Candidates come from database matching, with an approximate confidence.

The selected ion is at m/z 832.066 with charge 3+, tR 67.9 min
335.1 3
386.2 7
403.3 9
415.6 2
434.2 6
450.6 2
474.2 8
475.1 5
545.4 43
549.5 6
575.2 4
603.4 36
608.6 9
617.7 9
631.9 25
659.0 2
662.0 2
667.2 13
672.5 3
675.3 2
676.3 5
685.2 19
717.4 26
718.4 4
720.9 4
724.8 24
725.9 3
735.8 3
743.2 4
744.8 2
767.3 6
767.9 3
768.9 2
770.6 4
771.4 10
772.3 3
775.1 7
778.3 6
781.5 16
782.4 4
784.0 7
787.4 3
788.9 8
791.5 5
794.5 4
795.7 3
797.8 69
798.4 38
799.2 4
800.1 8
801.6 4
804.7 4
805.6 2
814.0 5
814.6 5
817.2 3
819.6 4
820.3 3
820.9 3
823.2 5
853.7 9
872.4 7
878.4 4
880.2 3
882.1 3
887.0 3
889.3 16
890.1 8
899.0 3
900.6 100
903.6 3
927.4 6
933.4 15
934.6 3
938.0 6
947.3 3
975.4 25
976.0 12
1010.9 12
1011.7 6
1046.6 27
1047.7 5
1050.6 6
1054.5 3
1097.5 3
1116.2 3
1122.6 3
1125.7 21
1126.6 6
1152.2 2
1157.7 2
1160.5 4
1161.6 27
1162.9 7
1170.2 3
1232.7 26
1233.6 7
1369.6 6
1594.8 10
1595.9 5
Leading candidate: (tmt)-TSGQPAEPGAHADLTDGDAAPMR - 0.99
Modified residues: a TMT 6/10/11-plex tag on the N-terminus | Molecular formula: C100[13C]4H165N30[15N]O38S | Explained intensity: 63% | Backbone bonds with an ion: 13 of 22 | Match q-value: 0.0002 | Protein: E3 ubiquitin-protein ligase (PAPYR_3188, A0ABQ8UN07) | Location: 1205-1227 | Protein's organism: Paratrimastix pyriformis
Ions assigned: {"900.6": "b(7)+", "797.8": "y(16)++", "545.4": "y(5)+", "603.4": "b(4)+", "1046.6": "y(10)+ or b(20)++", "1161.6": "y(11)+", "717.4": "y(7)+", "1232.7": "y(12)+", "631.9": "b(11)++", "975.4": "b(18)++", "724.8": "b(13)++", "1125.7": "b(10)+", "685.2": "y(13)++", "781.5": "b(14)++", "933.4": "y(9)+", "667.2": "b(12)++", "1010.9": "b(19)++ or y(20)++", "771.4": "b(6)+", "1594.8": "y(16)+", "853.7": "y(17)-H2O++", "403.3": "y(3)+", "474.2": "y(4)+", "1233.6": "y(12)+ isotope", "1126.6": "b(10)+ isotope", "1369.6": "y(13)+", "1595.9": "y(16)+ isotope", "718.4": "y(7)+ isotope", "720.9": "y(14)++", "772.3": "b(6)+ isotope", "1054.5": "b(9)+", "934.6": "y(9)+ isotope"}

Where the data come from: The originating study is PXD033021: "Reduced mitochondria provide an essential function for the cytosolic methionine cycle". Source species: Paratrimastix pyriformis. Recorded for this sample: material: cells; tmt channels: differential centrifugation subcellular fractions (LOPIT). Peptides were produced with trypsin as the protease. Peptides were fragmented with CID and the spectra were recorded on Orbitrap Fusion. The fragment scans are low resolution (about ±0.5 m/z).